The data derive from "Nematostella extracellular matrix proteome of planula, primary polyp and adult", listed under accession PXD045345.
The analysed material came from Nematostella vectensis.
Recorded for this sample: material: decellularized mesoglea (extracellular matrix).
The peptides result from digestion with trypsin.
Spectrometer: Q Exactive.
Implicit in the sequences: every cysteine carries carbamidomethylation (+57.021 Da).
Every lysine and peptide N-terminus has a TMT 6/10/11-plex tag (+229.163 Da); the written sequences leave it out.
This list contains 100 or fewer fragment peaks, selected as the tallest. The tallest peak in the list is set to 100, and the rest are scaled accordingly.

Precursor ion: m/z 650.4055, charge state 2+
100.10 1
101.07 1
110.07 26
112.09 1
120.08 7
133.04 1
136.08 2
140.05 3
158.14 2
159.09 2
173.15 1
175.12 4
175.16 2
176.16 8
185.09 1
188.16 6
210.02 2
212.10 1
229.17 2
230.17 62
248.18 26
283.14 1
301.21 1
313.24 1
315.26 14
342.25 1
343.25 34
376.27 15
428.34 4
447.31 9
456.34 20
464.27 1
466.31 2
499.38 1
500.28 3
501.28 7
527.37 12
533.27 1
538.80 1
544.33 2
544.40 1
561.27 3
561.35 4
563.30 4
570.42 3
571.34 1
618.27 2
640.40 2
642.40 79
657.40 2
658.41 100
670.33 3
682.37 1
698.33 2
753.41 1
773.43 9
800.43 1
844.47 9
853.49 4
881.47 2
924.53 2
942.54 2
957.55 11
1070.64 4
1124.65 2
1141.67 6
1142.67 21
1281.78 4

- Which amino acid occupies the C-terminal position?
  Lysine (K).

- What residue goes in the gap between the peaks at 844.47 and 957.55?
  Gap: 113.08 | Match: leucine or isoleucine (L/I) | Residue mass: 113.08

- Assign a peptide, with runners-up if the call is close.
  * LLADPNAK (99%)

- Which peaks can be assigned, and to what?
  y1 376.27, y2 447.31, y3 561.35, y4 658.41, y5 773.43, y6 844.47, y7 957.55, b1 343.25, b2 456.34, b3 527.37, b4 642.40, b6 853.49, b7 924.53, y3-NH3 544.33, y4-H2O 640.40, a1 315.26, a2 428.34, a3 499.38, int PN 212.10, int PNA 283.14, cleaved tag 230.17